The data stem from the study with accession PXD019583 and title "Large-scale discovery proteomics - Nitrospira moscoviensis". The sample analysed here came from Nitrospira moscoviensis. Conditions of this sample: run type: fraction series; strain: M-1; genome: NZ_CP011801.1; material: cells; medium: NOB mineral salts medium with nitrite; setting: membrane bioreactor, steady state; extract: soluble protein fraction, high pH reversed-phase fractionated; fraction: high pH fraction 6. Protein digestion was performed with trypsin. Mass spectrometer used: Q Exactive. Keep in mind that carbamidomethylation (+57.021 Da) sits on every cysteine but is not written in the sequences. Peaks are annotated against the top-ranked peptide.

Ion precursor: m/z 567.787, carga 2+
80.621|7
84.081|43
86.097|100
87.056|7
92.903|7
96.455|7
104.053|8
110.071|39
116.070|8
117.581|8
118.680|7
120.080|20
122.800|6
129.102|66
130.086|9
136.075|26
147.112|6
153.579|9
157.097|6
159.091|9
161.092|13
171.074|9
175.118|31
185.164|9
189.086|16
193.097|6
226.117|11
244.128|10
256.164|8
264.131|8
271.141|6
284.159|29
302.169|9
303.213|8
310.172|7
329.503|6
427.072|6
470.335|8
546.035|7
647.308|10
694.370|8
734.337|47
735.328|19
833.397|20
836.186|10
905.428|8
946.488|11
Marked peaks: 175.118 = y1+ +R, 647.308 = y5+, 734.337 = y6+ +S, 833.397 = y7+ +V, 946.488 = y8+ +I, 189.086 = b2+ +ST, 302.169 = b3+ +I, 171.074 = b2-H2O+, 284.159 = b3-H2O+, 161.092 = a2+, 86.097 = imm. L/I, 104.053 = imm. M, 110.071 = imm. H, 120.080 = imm. F
Possible peptides:
- STIVSMGFHR (confidence 0.99)
Mods: none; Formula: C49H79N15O14S; Monoisotopic mass: 1133.5652 Da; Share of listed intensity explained: 49%; Bond coverage: 5 of 9; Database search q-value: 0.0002; From protein: HTH luxR-type domain-containing protein (NITMOv2_1813, A0A0K2GBB2)